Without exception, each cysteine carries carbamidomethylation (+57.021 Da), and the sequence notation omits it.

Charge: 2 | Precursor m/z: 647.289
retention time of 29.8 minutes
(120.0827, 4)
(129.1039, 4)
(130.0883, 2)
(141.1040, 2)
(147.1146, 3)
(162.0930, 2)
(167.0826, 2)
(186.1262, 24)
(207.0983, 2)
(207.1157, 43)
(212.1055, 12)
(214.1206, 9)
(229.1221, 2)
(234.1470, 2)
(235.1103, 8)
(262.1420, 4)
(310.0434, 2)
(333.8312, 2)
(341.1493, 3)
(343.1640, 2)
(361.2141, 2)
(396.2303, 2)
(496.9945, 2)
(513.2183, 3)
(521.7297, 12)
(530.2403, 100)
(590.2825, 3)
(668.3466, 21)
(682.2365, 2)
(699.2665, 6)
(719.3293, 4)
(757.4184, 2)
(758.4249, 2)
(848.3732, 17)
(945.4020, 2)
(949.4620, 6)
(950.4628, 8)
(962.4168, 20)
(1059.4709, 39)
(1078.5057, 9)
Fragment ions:
y1 +K	147.1146
y2 +D	262.1420
y3 +V	361.2141
y5 +ND	590.2825
y6 +E	719.3293
y7 +E	848.3732
y8 +N	962.4168
y9 +P	1059.4709
y9++	530.2403
b2 +SF	235.1103
y1-H2O	129.1039
y1-NH3	130.0883
y9-NH3++	521.7297
a2	207.1157
internal-PN	212.1055
internal-PNE	341.1493
internal-PNEEND	699.2665
imm. F	120.0827
Top hit: SFPNEENDVDK (near certain, 99%)
PTMs: none; Formula: C54H80N14O23; Calculated monoisotopic mass: 1292.5521 Da; Bonds covered: 8 of 10; Order not fixed by the main ion series: S1-F2, N7-D8

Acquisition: Source species: Homo sapiens. Fragmentation type: HCD.